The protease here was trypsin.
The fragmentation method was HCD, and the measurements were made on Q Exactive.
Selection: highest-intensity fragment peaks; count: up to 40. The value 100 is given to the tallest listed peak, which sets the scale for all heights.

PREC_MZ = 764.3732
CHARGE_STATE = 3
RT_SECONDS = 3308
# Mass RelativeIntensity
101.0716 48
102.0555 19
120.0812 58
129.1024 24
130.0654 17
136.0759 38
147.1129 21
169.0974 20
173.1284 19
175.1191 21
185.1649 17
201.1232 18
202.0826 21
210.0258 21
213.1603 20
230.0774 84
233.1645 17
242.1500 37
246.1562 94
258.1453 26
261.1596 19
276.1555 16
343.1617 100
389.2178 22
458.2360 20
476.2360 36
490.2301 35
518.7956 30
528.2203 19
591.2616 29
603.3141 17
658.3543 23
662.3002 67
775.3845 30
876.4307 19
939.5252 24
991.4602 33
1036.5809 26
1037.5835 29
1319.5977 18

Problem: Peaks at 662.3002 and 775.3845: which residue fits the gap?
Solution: Gap 113.0843: leucine or isoleucine (L/I), residue mass 113.0841.

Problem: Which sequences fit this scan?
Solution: NDIFLQLQAEQDTLADAEEK (prob. 0.99)

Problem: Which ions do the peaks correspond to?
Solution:
mz,ion
343.1617,b3
230.0774,b2
662.3002,y6
120.0812,imm(F)
101.0716,imm(Q)
242.1500,int. LQ
476.2360,y4
490.2301,b4
991.4602,y9
775.3845,y7
591.2616,y5
258.1453,y2-H2O
129.1024,y1-H2O
389.2178,int. FLQ
147.1129,y1
202.0826,a2
261.1596,int. IF
102.0555,imm(E)
876.4307,y8
1319.5977,y12
233.1645,int. IF-CO
603.3141,b5
276.1555,y2

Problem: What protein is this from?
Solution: Paramyosin (A0A1I8H0I2), residues 931 to 950 (other genes whose proteins hold it: 10).

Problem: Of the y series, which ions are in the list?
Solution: y1, y2, y4, y5, y6, y7, y8, y9 and y12.

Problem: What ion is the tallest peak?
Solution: The ion observed at m/z 343.1617 is b3. It represents the first 3 residues (NDI), charge 1+.

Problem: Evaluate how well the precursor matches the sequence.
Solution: The m/z calculates to 764.3728, so the error is +0.6 ppm.